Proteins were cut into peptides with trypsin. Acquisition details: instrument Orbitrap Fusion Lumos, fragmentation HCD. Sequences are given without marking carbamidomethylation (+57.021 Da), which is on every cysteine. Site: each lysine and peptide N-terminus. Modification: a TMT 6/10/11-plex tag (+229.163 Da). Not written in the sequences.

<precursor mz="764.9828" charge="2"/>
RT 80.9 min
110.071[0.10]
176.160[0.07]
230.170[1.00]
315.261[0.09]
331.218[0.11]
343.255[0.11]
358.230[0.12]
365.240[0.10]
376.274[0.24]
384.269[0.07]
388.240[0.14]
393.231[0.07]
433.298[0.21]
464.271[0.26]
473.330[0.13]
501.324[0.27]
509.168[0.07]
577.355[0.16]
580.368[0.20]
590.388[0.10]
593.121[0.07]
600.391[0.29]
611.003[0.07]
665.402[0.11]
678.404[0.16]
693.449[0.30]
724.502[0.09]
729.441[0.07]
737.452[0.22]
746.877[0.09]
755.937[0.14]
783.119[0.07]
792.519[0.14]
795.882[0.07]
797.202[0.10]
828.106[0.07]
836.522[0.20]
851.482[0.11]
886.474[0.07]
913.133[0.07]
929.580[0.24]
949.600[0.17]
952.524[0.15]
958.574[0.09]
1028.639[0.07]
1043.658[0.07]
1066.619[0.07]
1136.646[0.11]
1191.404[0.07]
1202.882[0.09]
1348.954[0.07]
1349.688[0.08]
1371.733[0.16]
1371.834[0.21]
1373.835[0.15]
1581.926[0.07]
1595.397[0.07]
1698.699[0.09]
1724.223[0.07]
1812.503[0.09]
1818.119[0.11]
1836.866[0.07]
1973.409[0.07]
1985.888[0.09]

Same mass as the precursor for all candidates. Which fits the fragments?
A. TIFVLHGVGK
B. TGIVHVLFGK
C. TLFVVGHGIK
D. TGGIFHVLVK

Answer: B
The b and y ion matches total 4 for A, 15 for B, 3 for C and 4 for D.

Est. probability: 0.99
Explained peaks: 230.170 [whole tag], 693.449 [y4], 600.391 [b4], 501.324 [b3], 376.274 [y1], 929.580 [y6], 737.452 [b5], 433.298 [y2], 836.522 [b6], 580.368 [y3], 949.600 [b7], 577.355 [b9²⁺], 792.519 [y5], 388.240 [b2], 473.330 [a3], 331.218 [b1], 110.071 [H immonium], 1028.639 [y7]